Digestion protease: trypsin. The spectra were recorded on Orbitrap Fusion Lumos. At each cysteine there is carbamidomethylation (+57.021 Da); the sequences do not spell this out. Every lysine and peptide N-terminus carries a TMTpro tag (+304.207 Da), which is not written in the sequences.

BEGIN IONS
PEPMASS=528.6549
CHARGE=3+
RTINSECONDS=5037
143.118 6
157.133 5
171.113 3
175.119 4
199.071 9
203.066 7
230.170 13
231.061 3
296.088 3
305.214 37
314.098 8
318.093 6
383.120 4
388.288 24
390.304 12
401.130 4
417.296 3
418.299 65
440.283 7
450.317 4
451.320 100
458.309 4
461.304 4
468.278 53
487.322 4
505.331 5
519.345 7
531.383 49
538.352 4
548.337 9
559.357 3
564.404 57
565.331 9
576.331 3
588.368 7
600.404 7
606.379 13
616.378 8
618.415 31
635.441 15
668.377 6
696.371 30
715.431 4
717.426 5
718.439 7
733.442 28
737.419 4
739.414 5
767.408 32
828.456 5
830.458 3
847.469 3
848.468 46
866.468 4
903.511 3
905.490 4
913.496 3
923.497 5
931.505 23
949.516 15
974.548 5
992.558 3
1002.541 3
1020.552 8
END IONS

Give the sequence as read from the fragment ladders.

The neutral mass calculated from the precursor m/z 528.6549 and charge 3+ is 1582.943 Da.

For the y series, read from the C-terminus and start from water plus a proton (19.018):
y1 451.320: +432.302 = K(+304.21)
y2 564.404: +113.084 = L/I
y3 635.441: +71.037 = A
Spacing between the final y ion and MH+: 948.51 = an open gap

b ladder (N-terminus first), start = proton (1.007):
b1 418.299: +417.292 = L/I with the terminal +304.21
b2 531.383: +113.084 = L/I
b3 618.415: +87.032 = S
b4 733.442: +115.027 = D
b5 848.468: +115.026 = D
b6 949.516: +101.048 = T
b7 1020.552: +71.036 = A
Remainder from the last b ion to MH+ minus water: 545.39 = a gap consistent with K(+304.21) + L/I

The peptide comes out as ILSDDTALK, calculated mass 1582.943 Da. Caveat: nothing in these steps tells L from I.

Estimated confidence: secure
Peak annotations: 451.320 is y(1) | 564.404 is y(2) | 635.441 is y(3) | 418.299 is b(1) | 531.383 is b(2) | 618.415 is b(3) | 733.442 is b(4) | 848.468 is b(5) | 949.516 is b(6) | 1020.552 is b(7) | 600.404 is b(3)-H2O | 715.431 is b(4)-H2O | 830.458 is b(5)-H2O | 931.505 is b(6)-H2O | 1002.541 is b(7)-H2O | 390.304 is a(1) | 992.558 is a(7) | 203.066 is internal SD | 231.061 is internal DD | 318.093 is internal SDD | 305.214 is whole tag